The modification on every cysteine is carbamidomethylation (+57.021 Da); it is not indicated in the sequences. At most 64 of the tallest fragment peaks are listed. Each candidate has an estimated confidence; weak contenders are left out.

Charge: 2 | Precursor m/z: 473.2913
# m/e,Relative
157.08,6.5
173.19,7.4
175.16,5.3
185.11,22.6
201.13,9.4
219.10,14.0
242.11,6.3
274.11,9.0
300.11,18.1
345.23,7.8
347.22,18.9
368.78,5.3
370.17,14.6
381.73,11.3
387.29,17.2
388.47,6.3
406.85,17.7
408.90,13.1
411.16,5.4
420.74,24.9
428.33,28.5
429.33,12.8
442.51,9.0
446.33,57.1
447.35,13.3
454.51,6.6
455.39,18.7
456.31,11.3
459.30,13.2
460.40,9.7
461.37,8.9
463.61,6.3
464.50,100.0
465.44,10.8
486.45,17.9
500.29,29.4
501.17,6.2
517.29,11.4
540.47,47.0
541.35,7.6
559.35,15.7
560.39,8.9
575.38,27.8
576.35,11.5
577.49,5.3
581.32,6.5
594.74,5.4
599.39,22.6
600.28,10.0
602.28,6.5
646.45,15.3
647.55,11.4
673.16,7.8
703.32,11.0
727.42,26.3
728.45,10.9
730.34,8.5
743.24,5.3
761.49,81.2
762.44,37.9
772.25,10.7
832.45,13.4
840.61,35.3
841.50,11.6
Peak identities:
a2 157.08
b2 185.11
y2-H2O 201.13
y2 219.10
b3 300.11
y3 347.22
b4 387.29
b4+i 388.47
y4-H2O 428.33
y4 446.33
y4+i 447.35
parent-H2O^2 464.50
b5 500.29
b5+i 501.17
y5 559.35
b6-H2O 581.32
b6 599.39
b6+i 600.28
y6 646.45
b7 727.42
b7+i 728.45
y7 761.49
y7+i 762.44
y8 832.45
b8 840.61
b8+i 841.50
Plausible peptides:
1. IADSLVKLS (99%)
Modifications: none | Formula: C42H76N10O14 | Theoretical neutral mass: 944.5542 Da | Share of listed intensity explained: 59% | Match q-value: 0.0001 | Neutral mass: 944.568 Da

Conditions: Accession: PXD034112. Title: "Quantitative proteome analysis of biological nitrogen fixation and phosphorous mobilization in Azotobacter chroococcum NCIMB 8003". Experimental condition: organism: Azotobacter chroococcum; strain: NCIMB 8003; material: cells. Cleavage enzyme: trypsin. Fragmentation was carried out by CID, with Orbitrap Fusion as the instrument. Fragment masses are of low resolution, good to about 0.5 m/z.